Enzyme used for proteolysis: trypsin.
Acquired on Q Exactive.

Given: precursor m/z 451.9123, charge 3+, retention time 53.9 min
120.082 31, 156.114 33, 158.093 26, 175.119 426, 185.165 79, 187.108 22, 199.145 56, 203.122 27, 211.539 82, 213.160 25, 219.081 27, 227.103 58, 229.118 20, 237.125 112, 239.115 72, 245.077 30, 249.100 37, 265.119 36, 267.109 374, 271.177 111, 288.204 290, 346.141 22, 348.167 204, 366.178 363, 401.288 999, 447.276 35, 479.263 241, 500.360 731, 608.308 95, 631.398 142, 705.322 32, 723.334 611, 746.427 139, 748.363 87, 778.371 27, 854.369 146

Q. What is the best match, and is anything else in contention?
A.
* HEVIEDMVILR (confidence 99%)

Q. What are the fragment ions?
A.
175.119	y1
288.204	y2
401.288	y3
500.360	y4
631.398	y5
746.427	y6
267.109	b2
366.178	b3
479.263	b4
608.308	b5
723.334	b6
854.369	b7
158.093	y1-NH3
271.177	y2-NH3
249.100	b2-H2O
348.167	b3-H2O
705.322	b6-H2O
239.115	a2
185.165	VI-CO internal
213.160	VI internal
229.118	EV internal
245.077	ED internal
346.141	DMV internal

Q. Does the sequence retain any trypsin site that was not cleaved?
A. The peptide contains none.

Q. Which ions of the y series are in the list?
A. y1, y2, y3, y4, y5 and y6.